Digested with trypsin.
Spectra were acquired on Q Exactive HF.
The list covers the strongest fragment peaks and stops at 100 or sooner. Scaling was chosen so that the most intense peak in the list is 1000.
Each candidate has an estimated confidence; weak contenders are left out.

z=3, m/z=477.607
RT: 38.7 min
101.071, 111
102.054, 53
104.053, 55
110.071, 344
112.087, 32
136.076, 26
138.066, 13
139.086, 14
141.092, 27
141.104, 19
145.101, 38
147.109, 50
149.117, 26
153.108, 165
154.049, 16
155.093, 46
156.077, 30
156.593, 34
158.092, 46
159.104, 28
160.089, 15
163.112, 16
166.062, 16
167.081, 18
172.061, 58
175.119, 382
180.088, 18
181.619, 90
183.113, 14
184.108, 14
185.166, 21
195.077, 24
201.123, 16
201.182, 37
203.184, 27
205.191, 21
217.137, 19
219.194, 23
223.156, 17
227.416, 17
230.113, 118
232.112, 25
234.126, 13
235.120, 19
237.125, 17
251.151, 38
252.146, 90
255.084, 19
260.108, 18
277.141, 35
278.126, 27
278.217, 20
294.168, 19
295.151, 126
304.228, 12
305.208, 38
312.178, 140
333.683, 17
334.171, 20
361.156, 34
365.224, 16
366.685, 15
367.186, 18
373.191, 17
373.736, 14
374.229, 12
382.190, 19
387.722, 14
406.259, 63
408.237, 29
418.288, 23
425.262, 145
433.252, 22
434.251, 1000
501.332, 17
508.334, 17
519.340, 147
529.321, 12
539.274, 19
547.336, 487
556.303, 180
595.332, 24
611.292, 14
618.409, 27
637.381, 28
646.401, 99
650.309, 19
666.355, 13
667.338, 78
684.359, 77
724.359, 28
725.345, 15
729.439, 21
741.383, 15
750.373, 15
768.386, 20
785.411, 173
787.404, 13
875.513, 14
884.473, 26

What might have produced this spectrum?
[iTRAQ8plex]-ELVTQMIHR, 99%

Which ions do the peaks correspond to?
- 101.071: Imm-Q
- 102.054: Imm-E
- 104.053: Imm-M
- 110.071: Imm-H
- 112.087: Imm-R-NH3
- 156.593: y2²⁺
- 158.092: y1-NH3
- 175.119: y1
- 183.113: internal VT-H2O
- 201.123: internal VT
- 223.156: internal IH-CO
- 230.113: internal TQ
- 232.112: internal QM-CO
- 251.151: internal IH
- 260.108: internal QM
- 294.168: y2-H2O
- 295.151: y2-NH3
- 312.178: y2
- 334.171: y5-NH3²⁺
- 361.156: internal TQM
- 373.191: internal QMI
- 382.190: internal MIH
- 406.259: a1
- 408.237: y3-NH3
- 425.262: y3
- 434.251: b1
- 519.340: a2
- 529.321: b2-H2O
- 539.274: y4-NH3
- 547.336: b2
- 556.303: y4
- 618.409: a3
- 646.401: b3
- 667.338: y5-NH3
- 684.359: y5
- 729.439: b4-H2O
- 768.386: y6-NH3
- 785.411: y6
- 875.513: b5
- 884.473: y7

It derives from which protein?
Protein kinase domain-containing protein (A0A452F8W8), residues 269 to 277 (shared; other genes: 1).

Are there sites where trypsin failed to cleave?
None.